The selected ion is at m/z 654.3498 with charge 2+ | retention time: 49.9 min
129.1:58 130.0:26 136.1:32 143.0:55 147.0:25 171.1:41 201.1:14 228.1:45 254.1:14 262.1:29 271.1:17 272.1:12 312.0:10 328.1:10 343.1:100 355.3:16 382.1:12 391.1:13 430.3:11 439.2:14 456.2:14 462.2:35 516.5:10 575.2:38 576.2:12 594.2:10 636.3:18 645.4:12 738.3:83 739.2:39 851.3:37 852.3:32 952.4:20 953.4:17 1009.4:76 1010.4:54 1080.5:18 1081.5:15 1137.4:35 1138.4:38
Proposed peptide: GLGAGTLYIAESR
Probability: 99%
Elemental formula: C57H94N16O19; Precursor error: -2.3 ppm; Explained intensity: 63%; Cleavages seen: 10 of 12; Protein match: Methylosome subunit pICln (clns1a.L, Q6NRW7); Taxon: Xenopus laevis; Order taken from the database: G1-L2, S12-R13
Labelled peaks: y(2) at 262.1, y(3) at 391.1, y(4) at 462.2, y(5) at 575.2, y(6) at 738.3, y(7) at 851.3, y(8) at 952.4, y(9) at 1009.4, y(10) at 1080.5, y(11) at 1137.4, b(2) at 171.1, b(3) at 228.1, b(6)-H2O at 439.2, a(2) at 143.0, a(4) at 271.1, a(5) at 328.1, prec-H2O++ at 645.4, Y immonium at 136.1, y(5) isotope at 576.2, y(6) isotope at 739.2, y(9) isotope at 1010.4, y(10) isotope at 1081.5

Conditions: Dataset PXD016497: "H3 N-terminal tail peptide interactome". The sample derives from Xenopus laevis. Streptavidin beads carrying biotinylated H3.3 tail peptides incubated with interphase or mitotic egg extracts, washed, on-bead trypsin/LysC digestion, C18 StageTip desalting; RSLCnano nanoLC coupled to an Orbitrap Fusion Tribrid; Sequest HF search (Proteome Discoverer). Sample details: material: egg extract; extract: biotinylated H3.3 N-terminal tail peptide pull-down, streptavidin beads. The sample was digested using trypsin. Acquired with HCD fragmentation. Expect fragment mass errors of up to 0.5 m/z.